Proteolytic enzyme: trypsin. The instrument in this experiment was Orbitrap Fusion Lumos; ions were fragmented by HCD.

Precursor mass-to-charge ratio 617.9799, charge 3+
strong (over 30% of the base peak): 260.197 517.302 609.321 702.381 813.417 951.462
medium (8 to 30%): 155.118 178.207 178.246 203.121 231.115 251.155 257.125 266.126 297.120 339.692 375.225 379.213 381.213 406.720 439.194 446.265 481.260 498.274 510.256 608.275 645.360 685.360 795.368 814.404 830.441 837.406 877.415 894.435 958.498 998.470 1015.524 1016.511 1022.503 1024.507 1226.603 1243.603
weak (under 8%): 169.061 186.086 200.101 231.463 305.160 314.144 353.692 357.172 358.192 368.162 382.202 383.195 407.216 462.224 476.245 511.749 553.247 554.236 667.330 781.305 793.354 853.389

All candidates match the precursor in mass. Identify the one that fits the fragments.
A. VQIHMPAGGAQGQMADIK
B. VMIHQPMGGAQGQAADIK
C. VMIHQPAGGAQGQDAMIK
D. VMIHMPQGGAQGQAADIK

Option: B; peptide: VMIHQPMGGAQGQAADIK.

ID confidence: very strong, 99%
Peak assignments:
186.09,internal QG
203.12,a2
231.12,b2
257.13,internal GAQ
260.20,y2
266.13,internal HQ
305.16,b5^2
353.69,b6^2
358.19,y3-NH3
375.23,y3
379.21,internal IHQ
406.72,y8-H2O^2
407.22,y8-NH3^2
446.27,y4
481.26,b4
511.75,b10^2
517.30,y5
609.32,b5
645.36,y6
685.36,y7-NH3
702.38,y7
813.42,y8-NH3
830.44,y8
837.41,b7
877.42,b8-NH3
894.44,b8
951.46,b9
958.50,y10
1015.52,y11
1022.50,b10
1226.60,y13-NH3
1243.60,y13